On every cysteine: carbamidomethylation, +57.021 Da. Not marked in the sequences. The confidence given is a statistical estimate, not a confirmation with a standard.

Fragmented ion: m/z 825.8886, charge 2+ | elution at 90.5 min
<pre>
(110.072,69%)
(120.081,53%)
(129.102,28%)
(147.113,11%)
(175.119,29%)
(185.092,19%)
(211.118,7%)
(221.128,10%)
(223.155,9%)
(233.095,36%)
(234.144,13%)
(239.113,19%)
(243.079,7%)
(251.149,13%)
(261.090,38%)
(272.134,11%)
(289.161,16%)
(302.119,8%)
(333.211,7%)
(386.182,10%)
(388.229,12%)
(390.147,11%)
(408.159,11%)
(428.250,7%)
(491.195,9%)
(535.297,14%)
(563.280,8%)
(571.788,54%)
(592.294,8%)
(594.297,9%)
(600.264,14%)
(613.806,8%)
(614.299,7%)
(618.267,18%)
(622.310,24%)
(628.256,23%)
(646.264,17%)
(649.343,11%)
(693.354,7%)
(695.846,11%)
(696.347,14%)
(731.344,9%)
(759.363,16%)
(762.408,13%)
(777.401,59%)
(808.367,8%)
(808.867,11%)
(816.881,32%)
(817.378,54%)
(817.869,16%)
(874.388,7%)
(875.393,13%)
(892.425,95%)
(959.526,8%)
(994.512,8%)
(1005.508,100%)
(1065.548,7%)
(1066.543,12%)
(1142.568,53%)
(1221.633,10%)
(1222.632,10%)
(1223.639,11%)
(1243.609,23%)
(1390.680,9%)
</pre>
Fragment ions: 175.119 (y1), 289.161 (y2), 388.229 (y3), 535.297 (y4), 649.343 (y5), 777.401 (y6), 892.425 (y7), 1005.508 (y8), 1142.568 (y9), 571.788 (y9²⁺), 1243.609 (y10), 622.310 (y10²⁺), 1390.680 (y11), 695.846 (y11²⁺), 261.090 (b2), 408.159 (b3), 646.264 (b5), 272.134 (y2-NH3), 875.393 (y7-NH3), 563.280 (y9-NH3²⁺), 613.806 (y10-NH3²⁺), 243.079 (b2-H2O), 390.147 (b3-H2O), 491.195 (b4-H2O), 628.256 (b5-H2O), 233.095 (a2), 618.267 (a5), 816.881 (precursor-H2O²⁺), 817.378 (precursor-NH3²⁺), 211.118 (internal TH-CO), 223.155 (internal HL-CO), 239.113 (internal TH), 251.149 (internal HL), 386.182 (internal FTH), 110.072 (H immonium), 120.081 (F immonium), 696.347 (y11²⁺ M+1)
Peptide matches:
1. EMFTHLDQNFVNR - 99%
PTMs: none | Theoretical neutral mass: 1649.7620 Da | Mass error: +0.4 ppm | Backbone bonds with an ion: 11 of 12 | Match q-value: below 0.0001 | Source protein: Cytochrome P450 2J5 (Cyp2j5, O54749) | Location: 99-111 | Taxon: Mus musculus | Measured neutral mass: 1649.763 Da | Order taken from the database: E1-M2

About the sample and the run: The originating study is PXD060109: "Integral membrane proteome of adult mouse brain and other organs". Material from Mus musculus was analysed. Enzymatic digestion was performed using trypsin.